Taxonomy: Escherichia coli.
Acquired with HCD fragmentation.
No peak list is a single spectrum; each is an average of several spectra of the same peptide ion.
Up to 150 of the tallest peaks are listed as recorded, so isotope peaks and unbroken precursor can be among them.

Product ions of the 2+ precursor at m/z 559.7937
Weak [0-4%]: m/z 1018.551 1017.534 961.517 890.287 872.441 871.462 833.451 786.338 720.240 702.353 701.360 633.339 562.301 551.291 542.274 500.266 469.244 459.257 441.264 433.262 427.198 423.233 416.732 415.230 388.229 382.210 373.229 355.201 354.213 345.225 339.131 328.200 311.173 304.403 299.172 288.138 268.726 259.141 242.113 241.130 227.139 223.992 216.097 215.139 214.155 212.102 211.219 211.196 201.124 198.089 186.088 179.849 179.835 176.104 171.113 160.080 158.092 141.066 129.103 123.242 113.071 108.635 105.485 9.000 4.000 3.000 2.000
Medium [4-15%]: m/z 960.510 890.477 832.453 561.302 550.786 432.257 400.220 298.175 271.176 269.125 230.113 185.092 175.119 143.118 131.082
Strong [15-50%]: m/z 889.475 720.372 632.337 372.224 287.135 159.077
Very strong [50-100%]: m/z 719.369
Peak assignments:
131.082  a2
141.066  b2-H2O
143.118  internal GI-CO
158.092  y1-NH3
159.077  b2
160.080  b2 iso1
171.113  internal GI
175.119  y1
186.088  internal GAG
201.124  internal IS
212.102  b3-H2O
230.113  b3
259.141  a4
269.125  b4-H2O
271.176  y2-NH3
287.135  b4
288.138  b4 iso1
299.172  internal GAGI
328.200  y3-NH3
345.225  y3
372.224  a5
373.229  a5 iso1
382.210  b5-H2O
400.220  b5
415.230  y4-NH3
416.732  y8++
432.257  y4
433.262  y4 iso1
469.244  b6-H2O
500.266  y11-H2O++
550.786  precursor-H2O++
551.291  precursor-H2O++ iso1
632.337  y6
633.339  y6 iso1
701.360  y7-H2O
702.353  y7-H2O iso1
719.369  y7
720.372  y7 iso1
832.453  y8
833.451  y8 iso1
871.462  y9-H2O
872.441  y9-NH3
889.475  y9
890.477  y9 iso1
960.510  y10
961.517  y10 iso1
1017.534  y11
1018.551  y11 iso1
Match: TGAGISAESGIR, 99%
Chemical formula: C45H79N15O18
Intensity explained: 88%
Bonds covered: 9 of 11
Organism: Escherichia coli